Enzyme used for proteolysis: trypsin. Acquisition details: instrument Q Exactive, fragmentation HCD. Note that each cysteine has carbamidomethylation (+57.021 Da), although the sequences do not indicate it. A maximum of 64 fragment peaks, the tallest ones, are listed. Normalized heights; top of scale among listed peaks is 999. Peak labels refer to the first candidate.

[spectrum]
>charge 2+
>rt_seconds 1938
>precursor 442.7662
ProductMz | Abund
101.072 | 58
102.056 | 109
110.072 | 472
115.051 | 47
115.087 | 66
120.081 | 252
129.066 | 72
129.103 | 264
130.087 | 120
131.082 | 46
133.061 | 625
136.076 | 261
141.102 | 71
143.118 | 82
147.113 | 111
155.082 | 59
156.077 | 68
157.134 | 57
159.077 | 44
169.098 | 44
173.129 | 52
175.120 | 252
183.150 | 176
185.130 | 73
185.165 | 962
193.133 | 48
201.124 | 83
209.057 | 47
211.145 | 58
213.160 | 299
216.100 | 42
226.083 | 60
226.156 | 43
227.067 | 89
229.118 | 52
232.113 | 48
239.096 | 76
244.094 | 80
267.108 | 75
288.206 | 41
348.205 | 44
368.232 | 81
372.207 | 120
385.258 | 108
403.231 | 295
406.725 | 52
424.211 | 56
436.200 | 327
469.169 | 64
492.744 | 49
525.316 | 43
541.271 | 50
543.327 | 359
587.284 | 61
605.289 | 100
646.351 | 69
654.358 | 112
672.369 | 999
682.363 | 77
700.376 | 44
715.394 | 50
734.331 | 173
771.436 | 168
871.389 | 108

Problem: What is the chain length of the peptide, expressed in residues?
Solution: 8 amino acid residues.

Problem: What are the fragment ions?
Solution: y_1 = 175.120, y_2 = 288.206, y_3 = 385.258, y_5 = 543.327, y_6 = 672.369, y_7 = 771.436, b_2 = 213.160, y_3-17 = 368.232, y_5-18 = 525.316, y_6-18 = 654.358, a_2 = 185.165, immonium E = 102.056

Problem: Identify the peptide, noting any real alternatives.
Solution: LVEGTPIR
Estimated confidence: 0.99

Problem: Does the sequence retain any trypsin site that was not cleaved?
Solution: None.

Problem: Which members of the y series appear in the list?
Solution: y1, y2, y3, y5, y6 and y7.